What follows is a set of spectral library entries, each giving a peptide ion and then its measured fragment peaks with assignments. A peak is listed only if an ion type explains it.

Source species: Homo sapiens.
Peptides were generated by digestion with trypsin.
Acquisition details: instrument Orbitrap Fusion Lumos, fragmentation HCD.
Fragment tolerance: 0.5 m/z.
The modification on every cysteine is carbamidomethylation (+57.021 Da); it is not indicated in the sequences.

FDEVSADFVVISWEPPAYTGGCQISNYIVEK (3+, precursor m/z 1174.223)
159.06 5 immonium W
258.13 6 y_2-H2O
263.05 5 b_2
276.17 7 y_2
375.17 13 y_3
376.17 4 y_3 M+1
392.06 8 b_3
488.25 6 y_4
491.17 5 b_4
649.24 4 b_6
651.31 4 y_5
746.26 4 b_7-H2O
764.21 5 b_7
893.29 4 b_8-H2O
900.57 8 y_16 2+
911.34 5 b_8
949.17 100 y_17 2+
965.42 6 y_8
992.27 5 b_9-H2O
1010.33 8 b_9
1011.32 5 b_9 M+1
1093.54 5 y_9
1109.53 5 b_10
1367.52 10 y_12
1368.51 8 y_12 M+1
1468.57 9 y_13
1469.58 6 y_13 M+1
1631.64 4 y_14
1799.70 4 y_16
1800.71 4 y_16 M+1
1896.70 8 y_17
1897.72 9 y_17 M+1
Confidence: 99%